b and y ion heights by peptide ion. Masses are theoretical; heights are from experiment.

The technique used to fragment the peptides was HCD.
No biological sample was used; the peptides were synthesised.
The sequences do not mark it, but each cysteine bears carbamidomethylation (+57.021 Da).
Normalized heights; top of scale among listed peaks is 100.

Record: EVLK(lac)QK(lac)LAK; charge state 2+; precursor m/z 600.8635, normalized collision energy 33
147.11; 15 (y1)
218.15; 17 (y2)
229.12; 59 (b2)
331.23; 2 (y3)
342.20; 14 (b3)
430.27; 10 (y6^2)
486.81; 12 (y7^2)
531.35; 1 (y4)
542.32; 21 (b4)
659.41; 100 (y5)
859.52; 71 (y6)
972.61; 51 (y7)
983.58; 2 (b7)

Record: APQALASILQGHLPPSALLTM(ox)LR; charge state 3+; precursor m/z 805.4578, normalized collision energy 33
169.10; 12 (b2)
175.12; 23 (y1)
297.16; 26 (b3)
325.19; 4 (y5^2)
368.19; 29 (b4)
481.28; 16 (b5)
509.29; 5 (y9^2)
536.29; 6 (y4)
552.31; 11 (b6)
557.82; 50 (y10^2)
594.33; 8 (b12^2)
649.37; 6 (y5)
920.52; 5 (y8)
932.03; 5 (y17^2)
967.55; 6 (y18^2)
1017.58; 16 (y9)
1059.61; 7 (y20^2)
1114.63; 100 (y10)
1123.64; 5 (y21^2)
1227.71; 11 (y11)
1300.74; 7 (b13)
1421.79; 6 (y13)

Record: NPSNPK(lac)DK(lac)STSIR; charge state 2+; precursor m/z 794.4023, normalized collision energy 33
175.12; 23 (y1)
212.10; 26 (b2)
288.20; 4 (y2)
299.14; 14 (b3)
375.24; 6 (y3)
413.18; 5 (b4)
476.28; 6 (y4)
563.31; 14 (y5)
588.32; 47 (y9^2)
737.38; 14 (y12^2)
763.43; 23 (y6)
878.46; 29 (y7)
1025.49; 4 (b8)
1078.57; 14 (y8)
1175.63; 100 (y9)
1289.67; 33 (y10)
1376.70; 19 (y11)

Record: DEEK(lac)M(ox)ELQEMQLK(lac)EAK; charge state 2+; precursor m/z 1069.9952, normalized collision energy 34
147.11; 51 (y1)
218.15; 56 (y2)
245.08; 39 (b2)
347.19; 75 (y3)
374.12; 22 (b3)
547.31; 100 (y4)
574.24; 39 (b4)
660.39; 58 (y5)
788.45; 28 (y6)
1048.53; 56 (y8)
1176.59; 55 (y9)
1289.68; 27 (y10)

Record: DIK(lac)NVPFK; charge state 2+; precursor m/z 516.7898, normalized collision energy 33
147.11; 15 (y1)
229.12; 7 (b2)
294.18; 15 (y2)
391.23; 100 (y3)
402.73; 5 (y6^2)
429.23; 10 (b3)
459.28; 3 (y7^2)
490.30; 13 (y4)
543.28; 3 (b4)
604.35; 22 (y5)
642.35; 4 (b5)
804.46; 62 (y6)
917.55; 1 (y7)

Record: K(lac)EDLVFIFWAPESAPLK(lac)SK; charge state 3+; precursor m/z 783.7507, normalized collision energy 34
147.11; 3 (y1)
234.14; 6 (y2)
322.70; 1 (y5^2)
330.17; 6 (b2)
434.26; 15 (y3)
445.19; 13 (b3)
459.25; 1 (b7^2)
514.78; 30 (y9^2)
547.34; 6 (y4)
550.30; 3 (y10^2)
558.28; 8 (b4)
644.40; 61 (y5)
657.35; 14 (b5)
715.43; 11 (y6)
773.42; 1 (y13^2)
802.47; 32 (y7)
804.41; 26 (b6)
917.50; 20 (b7)
931.51; 15 (y8)
1010.54; 4 (y17^2)
1028.56; 100 (y9)
1064.57; 12 (b8)
1099.60; 14 (y10)
1285.68; 5 (y11)
1321.68; 2 (b10)

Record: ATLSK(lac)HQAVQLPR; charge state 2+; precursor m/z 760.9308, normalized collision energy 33
173.09; 9 (b2)
175.12; 10 (y1)
272.17; 33 (y2)
286.18; 3 (b3)
373.21; 7 (b4)
385.26; 15 (y3)
474.77; 29 (y8^2)
513.31; 21 (y4)
573.32; 3 (b5)
574.83; 12 (y9^2)
612.38; 22 (y5)
618.35; 25 (y10^2)
674.89; 18 (y11^2)
683.42; 47 (y6)
710.38; 14 (b6)
725.41; 9 (y12^2)
811.48; 72 (y7)
838.44; 15 (b7)
909.48; 11 (b8)
948.54; 100 (y8)
1008.55; 10 (b9)
1136.61; 11 (b10)
1148.65; 21 (y9)
1235.69; 37 (y10)
1249.69; 9 (b11)
1348.77; 7 (y11)

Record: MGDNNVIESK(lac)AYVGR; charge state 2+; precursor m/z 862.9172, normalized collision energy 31
175.12; 15 (y1)
189.07; 4 (b2)
232.14; 24 (y2)
304.10; 5 (b3)
331.21; 11 (y3)
418.14; 9 (b4)
494.27; 23 (y4)
532.18; 8 (b5)
565.31; 15 (y5)
631.25; 15 (b6)
744.33; 3 (b7)
765.43; 11 (y6)
852.46; 34 (y7)
960.41; 1 (b9)
981.50; 57 (y8)
1094.58; 100 (y9)
1160.53; 1 (b10)
1193.65; 19 (y10)
1231.56; 1 (b11)
1307.70; 3 (y11)
1421.74; 2 (y12)
1536.77; 2 (y13)
1593.79; 1 (y14)

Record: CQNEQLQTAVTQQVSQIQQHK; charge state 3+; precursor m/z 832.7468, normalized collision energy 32
147.11; 28 (y1)
284.17; 46 (y2)
289.10; 79 (b2)
403.14; 11 (b3)
412.23; 22 (y3)
434.74; 7 (y7^2)
484.27; 14 (y8^2)
532.18; 25 (b4)
540.29; 47 (y4)
653.37; 31 (y5)
660.24; 41 (b5)
662.85; 5 (y11^2)
747.90; 14 (y13^2)
773.32; 22 (b6)
781.43; 19 (y6)
798.43; 8 (y14^2)
862.46; 32 (y15^2)
868.46; 100 (y7)
901.38; 10 (b7)
967.53; 71 (y8)
1002.43; 8 (b8)
1073.47; 1 (b9)
1095.59; 28 (y9)
1172.54; 8 (b10)
1175.56; 3 (b20^2)
1223.65; 12 (y10)
1273.58; 4 (b11)
1324.70; 40 (y11)
1423.77; 6 (y12)
1494.80; 4 (y13)
1595.85; 3 (y14)

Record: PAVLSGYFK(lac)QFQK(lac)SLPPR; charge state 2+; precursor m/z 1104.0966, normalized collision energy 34
169.10; 91 (b2)
175.12; 54 (y1)
268.17; 100 (b3)
272.17; 10 (y2)
369.22; 90 (y3)
381.25; 11 (b4)
482.31; 12 (y4)
569.34; 15 (y5)
769.46; 13 (y6)
897.52; 13 (y7)
1044.58; 24 (y8)
1172.64; 26 (y9)
1372.76; 18 (y10)
1519.83; 12 (y11)
1826.94; 8 (y14)

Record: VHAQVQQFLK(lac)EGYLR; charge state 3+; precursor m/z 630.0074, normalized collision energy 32
175.12; 65 (y1)
237.13; 100 (b2)
288.20; 15 (y2)
308.17; 10 (b3)
319.17; 3 (y5^2)
332.18; 21 (b6^2)
396.21; 27 (b7^2)
436.23; 39 (b4)
451.27; 5 (y3)
469.75; 6 (b8^2)
475.77; 5 (y7^2)
508.29; 44 (y4)
535.30; 39 (b5)
549.30; 3 (y8^2)
613.33; 3 (y9^2)
626.35; 1 (b10^2)
637.33; 76 (y5)
663.36; 24 (b6)
719.38; 4 (b12^2)
726.90; 2 (y11^2)
791.42; 29 (b7)
800.91; 7 (b13^2)
826.44; 3 (y13^2)
837.45; 67 (y6)
938.48; 26 (b8)
950.53; 26 (y7)
1051.57; 13 (b9)
1097.60; 17 (y8)
1225.66; 7 (y9)